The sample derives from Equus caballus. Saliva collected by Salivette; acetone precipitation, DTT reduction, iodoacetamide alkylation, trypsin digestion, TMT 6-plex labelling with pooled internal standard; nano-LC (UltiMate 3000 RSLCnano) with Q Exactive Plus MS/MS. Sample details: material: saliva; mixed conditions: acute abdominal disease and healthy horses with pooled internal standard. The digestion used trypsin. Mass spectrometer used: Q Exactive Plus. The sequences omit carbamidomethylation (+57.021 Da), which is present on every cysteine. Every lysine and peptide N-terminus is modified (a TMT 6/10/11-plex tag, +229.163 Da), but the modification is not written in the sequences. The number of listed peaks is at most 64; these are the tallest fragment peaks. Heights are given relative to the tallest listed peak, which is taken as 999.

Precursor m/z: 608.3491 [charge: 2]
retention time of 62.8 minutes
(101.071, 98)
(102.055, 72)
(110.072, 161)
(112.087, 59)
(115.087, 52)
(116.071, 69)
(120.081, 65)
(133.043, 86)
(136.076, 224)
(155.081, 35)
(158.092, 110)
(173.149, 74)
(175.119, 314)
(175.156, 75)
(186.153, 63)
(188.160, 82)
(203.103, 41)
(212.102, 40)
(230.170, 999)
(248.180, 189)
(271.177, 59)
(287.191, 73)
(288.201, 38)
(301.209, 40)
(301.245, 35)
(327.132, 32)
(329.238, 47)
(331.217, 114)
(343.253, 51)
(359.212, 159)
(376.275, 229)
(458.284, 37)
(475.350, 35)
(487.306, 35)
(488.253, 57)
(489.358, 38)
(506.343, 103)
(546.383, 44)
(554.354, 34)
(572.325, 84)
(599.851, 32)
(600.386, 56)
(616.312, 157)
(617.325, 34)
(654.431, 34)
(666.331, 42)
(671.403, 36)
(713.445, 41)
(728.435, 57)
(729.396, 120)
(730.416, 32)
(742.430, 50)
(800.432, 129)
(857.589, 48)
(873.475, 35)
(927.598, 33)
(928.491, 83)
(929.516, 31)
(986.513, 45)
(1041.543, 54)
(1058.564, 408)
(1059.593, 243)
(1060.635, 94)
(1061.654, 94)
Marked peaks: 230.170 [cleaved tag], 175.119 [y1], 359.212 [b1], 616.312 [b3], 800.432 [b5], 729.396 [b4], 331.217 [a1], 158.092 [y1-NH3], 101.071 [immonium Q], 928.491 [b6], 102.055 [immonium E], 271.177 [y2-NH3], 112.087 [immonium R-NH3], 488.253 [b2], 728.435 [y6], 600.386 [y5], 288.201 [y2]
Candidates, best first:
* EEQLAQLR [0.99]
Modified residues: only the fixed ones
Share of listed intensity explained: 43%
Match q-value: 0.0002
Measured neutral mass: 1214.684 Da
Cleavage: one end was not made by the enzyme
Order not fixed by the main ion series: none